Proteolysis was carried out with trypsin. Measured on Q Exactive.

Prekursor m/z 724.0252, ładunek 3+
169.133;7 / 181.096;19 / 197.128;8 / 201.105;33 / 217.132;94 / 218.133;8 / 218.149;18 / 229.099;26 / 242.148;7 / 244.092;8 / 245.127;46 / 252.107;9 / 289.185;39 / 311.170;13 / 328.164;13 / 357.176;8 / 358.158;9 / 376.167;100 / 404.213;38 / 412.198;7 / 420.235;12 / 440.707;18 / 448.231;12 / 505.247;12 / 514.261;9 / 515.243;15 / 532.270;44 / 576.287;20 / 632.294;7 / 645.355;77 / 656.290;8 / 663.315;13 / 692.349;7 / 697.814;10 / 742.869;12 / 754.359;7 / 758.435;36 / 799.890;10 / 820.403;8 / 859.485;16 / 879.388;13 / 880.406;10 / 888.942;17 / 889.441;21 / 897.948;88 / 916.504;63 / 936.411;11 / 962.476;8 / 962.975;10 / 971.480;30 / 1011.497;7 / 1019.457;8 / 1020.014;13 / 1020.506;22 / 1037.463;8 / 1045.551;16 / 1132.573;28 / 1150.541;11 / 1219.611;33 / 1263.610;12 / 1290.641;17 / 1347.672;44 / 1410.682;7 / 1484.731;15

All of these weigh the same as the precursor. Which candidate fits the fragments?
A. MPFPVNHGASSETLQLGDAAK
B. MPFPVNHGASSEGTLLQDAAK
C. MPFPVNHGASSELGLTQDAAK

MPFPVNHGASSEGTLLQDAAK (B).

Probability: 99%
Labelled peaks:
218.15,y2
289.19,y3
404.21,y4
532.27,y5
645.36,y6
758.44,y7
859.49,y8
916.50,y9
1045.55,y10
1132.57,y11
1219.61,y12
1290.64,y13
1347.67,y14
1484.73,y15
742.87,y15++
799.89,y16++
897.95,y18++
971.48,y19++
1020.01,y20++
229.10,b2
376.17,b3
412.20,b7++
880.41,b8
440.71,b8++
656.29,b13++
514.26,y5-H2O
515.24,y5-NH3
888.94,y18-H2O++
889.44,y18-NH3++
962.48,y19-H2O++
962.98,y19-NH3++
1011.50,y20-NH3++
358.16,b3-H2O
697.81,b14-H2O++
754.36,b15-H2O++
201.11,a2
169.13,int. PV-CO
197.13,int. PV
217.13,int. PF-CO
242.15,int. LQ
244.09,int. QD
245.13,int. PF
252.11,int. NH
311.17,int. PVN
357.18,int. LQD
448.23,int. PVNH
505.25,int. PVNHG
576.29,int. PVNHGA
692.35,int. PFPVNH